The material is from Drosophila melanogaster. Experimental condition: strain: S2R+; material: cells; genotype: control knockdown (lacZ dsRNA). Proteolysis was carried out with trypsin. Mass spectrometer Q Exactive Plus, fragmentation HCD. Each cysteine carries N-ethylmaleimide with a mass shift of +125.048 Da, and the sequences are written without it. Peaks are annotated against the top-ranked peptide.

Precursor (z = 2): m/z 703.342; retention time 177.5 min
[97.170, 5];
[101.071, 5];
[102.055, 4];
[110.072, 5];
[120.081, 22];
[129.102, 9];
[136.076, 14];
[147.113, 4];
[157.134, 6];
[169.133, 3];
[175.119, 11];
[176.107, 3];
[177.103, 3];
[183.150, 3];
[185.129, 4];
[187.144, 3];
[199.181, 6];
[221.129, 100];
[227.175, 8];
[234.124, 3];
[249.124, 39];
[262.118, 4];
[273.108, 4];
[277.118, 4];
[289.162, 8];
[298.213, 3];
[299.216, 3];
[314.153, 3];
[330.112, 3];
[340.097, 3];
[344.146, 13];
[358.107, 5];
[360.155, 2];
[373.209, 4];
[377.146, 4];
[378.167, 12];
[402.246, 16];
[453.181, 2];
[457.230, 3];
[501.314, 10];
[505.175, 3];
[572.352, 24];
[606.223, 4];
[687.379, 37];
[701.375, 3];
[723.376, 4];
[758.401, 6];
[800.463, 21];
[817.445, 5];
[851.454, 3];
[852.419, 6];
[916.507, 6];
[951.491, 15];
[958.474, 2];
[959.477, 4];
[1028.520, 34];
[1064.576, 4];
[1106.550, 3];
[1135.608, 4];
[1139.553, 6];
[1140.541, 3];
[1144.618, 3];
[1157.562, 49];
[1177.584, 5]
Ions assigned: a2 at 221.13 | y9 at 1157.56 | b2 at 249.12 | y6 at 687.38 | y8 at 1028.52 | y5 at 572.35 | imm. F at 120.08 | y7 at 800.46 | y3 at 402.25 | b3 at 378.17 | y1 at 175.12 | y4 at 501.31 | y2 at 289.16 | y9-H2O at 1139.55 | int EC at 358.11 | b4 at 606.22 | imm. E at 102.06 | int FE at 277.12 | int EC-H2O at 340.10 | int FEC at 505.18 | int EC-CO at 330.11 | y9-NH3 at 1140.54 | b3-H2O at 360.16
Putative peptide: TFECLDAVINR (prob. 99%)
Mods: only the fixed ones
Molecular formula: C61H96N16O20S
Calculated monoisotopic mass: 1404.6708 Da
Bonds covered: 9 of 10
Protein: GH13542p (vap, Q8IR23)
Position in protein: 315-325
Organism: Drosophila melanogaster
Precursor neutral mass: 1404.669 Da
Stretches of unproven order: T1-F2